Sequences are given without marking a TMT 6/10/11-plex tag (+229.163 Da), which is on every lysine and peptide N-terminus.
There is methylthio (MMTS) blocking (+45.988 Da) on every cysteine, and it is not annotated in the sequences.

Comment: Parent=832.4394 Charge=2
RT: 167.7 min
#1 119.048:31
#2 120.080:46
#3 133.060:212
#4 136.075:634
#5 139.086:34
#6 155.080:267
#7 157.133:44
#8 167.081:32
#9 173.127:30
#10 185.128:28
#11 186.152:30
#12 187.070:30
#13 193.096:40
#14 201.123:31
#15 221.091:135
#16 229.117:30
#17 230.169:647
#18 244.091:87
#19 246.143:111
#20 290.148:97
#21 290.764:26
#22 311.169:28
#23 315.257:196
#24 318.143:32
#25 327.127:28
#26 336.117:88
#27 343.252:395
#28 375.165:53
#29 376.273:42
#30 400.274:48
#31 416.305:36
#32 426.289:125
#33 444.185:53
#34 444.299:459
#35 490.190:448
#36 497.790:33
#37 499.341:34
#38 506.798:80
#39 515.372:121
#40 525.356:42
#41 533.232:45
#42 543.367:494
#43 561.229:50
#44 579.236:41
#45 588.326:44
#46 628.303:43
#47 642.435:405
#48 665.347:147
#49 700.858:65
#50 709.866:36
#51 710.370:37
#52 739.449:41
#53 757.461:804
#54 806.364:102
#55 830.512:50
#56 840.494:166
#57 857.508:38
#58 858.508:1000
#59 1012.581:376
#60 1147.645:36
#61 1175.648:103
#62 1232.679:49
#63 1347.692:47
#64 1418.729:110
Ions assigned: 133.060 [y1], 136.075 [imm(Y)], 155.080 [internal-PG], 157.133 [internal-AI-CO], 173.127 [internal-TV-CO], 185.128 [internal-AI], 187.070 [internal-DA], 193.096 [internal-GY-CO], 201.123 [internal-TV], 221.091 [internal-GY], 229.117 [y2-NH3], 230.169 [tag ion], 244.091 [internal-GDA], 246.143 [y2], 315.257 [a1], 318.143 [internal-PGY], 336.117 [internal-YGD], 343.252 [b1], 375.165 [internal-PGYG], 416.305 [a2], 426.289 [b2-H2O], 444.299 [b2], 490.190 [internal-PGYGD], 515.372 [a3], 525.356 [b3-H2O], 543.367 [b3], 561.229 [internal-PGYGDA], 642.435 [b4], 739.449 [b5-H2O], 757.461 [b5], 806.364 [y8], 830.512 [a6], 840.494 [b6-H2O], 858.508 [b6], 1012.581 [b8], 1147.645 [a9], 1175.648 [b9], 1347.692 [b11], 1418.729 [b12]
Suggested sequence: LTVVDTPGYGDAIN
P(correct): 0.99
PTMs: only the fixed ones
Calculated mass: 1662.8668 Da
Measured neutral mass: 1662.864 Da
Specificity: one end was not made by the enzyme
Stretches of unproven order: P7-G8, G10-D11

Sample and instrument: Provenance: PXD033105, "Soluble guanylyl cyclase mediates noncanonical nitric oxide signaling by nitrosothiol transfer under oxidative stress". The study's record names Mus musculus and Rattus norvegicus. The protease used was trypsin. The mass spectrometer was Q Exactive HF.